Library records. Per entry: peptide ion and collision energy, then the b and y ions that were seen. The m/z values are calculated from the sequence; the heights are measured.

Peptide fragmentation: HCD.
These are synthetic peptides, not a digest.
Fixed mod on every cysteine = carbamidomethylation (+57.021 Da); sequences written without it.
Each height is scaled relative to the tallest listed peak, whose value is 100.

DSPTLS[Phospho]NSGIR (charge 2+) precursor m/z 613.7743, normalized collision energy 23
175.119	3	y1
203.066	4	b2
345.224	2	y3
401.167	4	b4
512.745	100	y9^2
514.251	3	b5
713.298	24	y6
826.382	8	y7
927.430	5	y8
1024.482	6	y9

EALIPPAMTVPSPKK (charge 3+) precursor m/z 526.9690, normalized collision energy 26
147.113	2	y1
201.087	4	b2
278.676	2	y5^2
314.171	6	b3
372.261	2	y3
427.255	2	b4
528.299	4	y10^2
556.345	9	y5
576.826	100	y11^2
633.368	3	y12^2
692.398	1	b7
756.461	2	y7
887.502	1	y8
1055.592	2	y10

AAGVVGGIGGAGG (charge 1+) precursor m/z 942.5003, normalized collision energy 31
133.061	3	y2
200.103	20	b3
204.098	8	y3
261.119	12	y4
299.171	100	b4
318.141	44	y5
398.240	45	b5
431.225	22	y6
455.261	21	b6
488.246	31	y7
512.283	80	b7
545.268	69	y8
625.367	42	b8
644.336	41	y9
682.388	13	b9
739.410	17	b10
800.426	6	y11
810.447	13	b11

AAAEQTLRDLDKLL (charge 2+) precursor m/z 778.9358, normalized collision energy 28
143.081	12	b2
214.119	12	b3
245.186	13	y2
343.161	8	b4
373.281	16	y3
471.220	4	b5
478.743	3	b9^2
488.308	5	y4
572.267	4	b6
592.799	4	b11^2
607.859	3	y10^2
656.846	22	b12^2
672.380	5	y11^2
685.352	2	b7
707.899	6	y12^2
713.388	100	b13^2
743.417	3	y13^2
841.453	6	b8
872.520	4	y7
956.480	10	b9
1069.564	15	b10
1086.652	6	y9
1184.591	33	b11
1214.710	3	y10
1312.686	11	b12

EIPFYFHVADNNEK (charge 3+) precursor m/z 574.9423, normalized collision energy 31
147.113	14	y1
243.134	21	b2
276.155	5	y2
390.198	5	y3
395.190	3	y7^2
463.720	36	y8^2
504.241	24	y4
537.254	21	y9^2
618.786	53	y10^2
619.268	41	y5
690.305	81	y6
692.320	100	y11^2
740.846	99	y12^2
789.374	49	y7
926.433	31	y8
1073.501	19	y9
1236.564	10	y10
1383.633	3	y11

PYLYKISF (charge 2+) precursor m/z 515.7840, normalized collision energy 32
166.086	35	y1
253.118	47	y2
261.123	100	b2
366.202	5	y3
374.207	41	b3
389.729	4	b6^2
433.245	13	b7^2
494.297	37	y4
537.271	17	b4
657.361	37	y5
665.366	10	b5
770.445	42	y6
778.450	9	b6
865.482	4	b7
933.508	24	y7

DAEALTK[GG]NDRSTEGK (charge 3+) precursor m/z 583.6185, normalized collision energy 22
187.071	30	b2
204.134	6	y2
316.114	26	b3
339.182	1	y6^2
387.151	19	b4
453.717	4	y8^2
500.235	7	b5
574.786	13	y9^2
601.283	2	b6
625.310	60	y10^2
681.852	64	y11^2
717.371	100	y12^2
773.361	9	b13^2
781.892	72	y13^2

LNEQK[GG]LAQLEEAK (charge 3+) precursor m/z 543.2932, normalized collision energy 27
147.113	14	y1
218.150	19	y2
228.134	36	b2
295.163	5	y5^2
347.193	13	y3
357.177	16	b3
359.193	9	y6^2
364.190	8	b5^2
394.711	10	y7^2
420.732	7	b6^2
456.251	10	b7^2
476.235	37	y4
485.235	18	b4
520.280	4	b8^2
572.322	22	y9^2
576.822	5	b9^2
589.319	83	y5
636.351	10	y10^2
700.873	25	y11^2
717.378	89	y6
727.373	25	b5
757.894	58	y12^2
788.415	100	y7
840.457	14	b6
901.499	28	y8
911.495	13	b7
1039.553	5	b8
1143.637	6	y9

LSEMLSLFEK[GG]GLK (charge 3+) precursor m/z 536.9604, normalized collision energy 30
147.113	16	y1
201.123	29	b2
260.197	5	y2
317.218	24	y3
330.166	10	b3
344.703	1	y5^2
418.237	24	y6^2
461.206	22	b4
474.779	7	y7^2
518.295	10	y8^2
559.356	34	y4
574.291	6	b5
574.837	12	y9^2
640.358	14	y10^2
661.323	11	b6
688.399	60	y5
704.879	10	y11^2
748.395	27	y12^2
774.407	3	b7
835.467	100	y6
948.551	29	y7
1035.583	67	y8
1148.667	21	y9
1279.708	6	y10
1349.677	1	b11